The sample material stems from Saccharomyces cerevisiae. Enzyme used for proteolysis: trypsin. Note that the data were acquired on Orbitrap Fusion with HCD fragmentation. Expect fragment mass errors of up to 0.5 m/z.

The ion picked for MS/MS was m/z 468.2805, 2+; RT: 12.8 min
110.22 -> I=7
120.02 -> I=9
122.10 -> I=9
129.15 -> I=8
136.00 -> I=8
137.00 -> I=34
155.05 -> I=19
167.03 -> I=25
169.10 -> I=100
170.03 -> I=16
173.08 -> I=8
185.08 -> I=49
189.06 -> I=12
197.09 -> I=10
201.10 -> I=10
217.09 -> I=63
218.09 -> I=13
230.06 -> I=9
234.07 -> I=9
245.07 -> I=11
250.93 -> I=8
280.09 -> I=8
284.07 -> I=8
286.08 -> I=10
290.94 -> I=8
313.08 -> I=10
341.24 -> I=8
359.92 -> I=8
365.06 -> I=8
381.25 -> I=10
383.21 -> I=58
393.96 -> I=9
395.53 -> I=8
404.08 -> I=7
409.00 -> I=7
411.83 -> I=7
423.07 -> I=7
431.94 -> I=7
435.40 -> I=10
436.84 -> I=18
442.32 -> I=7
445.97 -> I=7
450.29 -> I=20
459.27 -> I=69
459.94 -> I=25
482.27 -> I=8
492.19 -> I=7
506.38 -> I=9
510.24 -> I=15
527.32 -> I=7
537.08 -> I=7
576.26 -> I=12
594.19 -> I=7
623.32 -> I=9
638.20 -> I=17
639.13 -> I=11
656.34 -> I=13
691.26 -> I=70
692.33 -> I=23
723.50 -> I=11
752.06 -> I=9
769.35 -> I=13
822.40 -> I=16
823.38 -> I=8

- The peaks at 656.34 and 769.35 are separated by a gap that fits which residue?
  gap=113.01; residue=leucine or isoleucine (L/I); residue mass=113.08

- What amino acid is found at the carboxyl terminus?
  R = arginine.

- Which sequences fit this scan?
  R(+10)LTEQLR(+10)
Reliability: 0.99

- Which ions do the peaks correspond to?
  185.08  y_1 +R(+10)
656.34  y_5
769.35  y_6 +L
280.09  b_2 +R(+10)L
381.25  b_3 +T
510.24  b_4 +E
167.03  y_1-H2O
492.19  b_4-H2O
482.27  a_4
459.27  p-H2O(2+)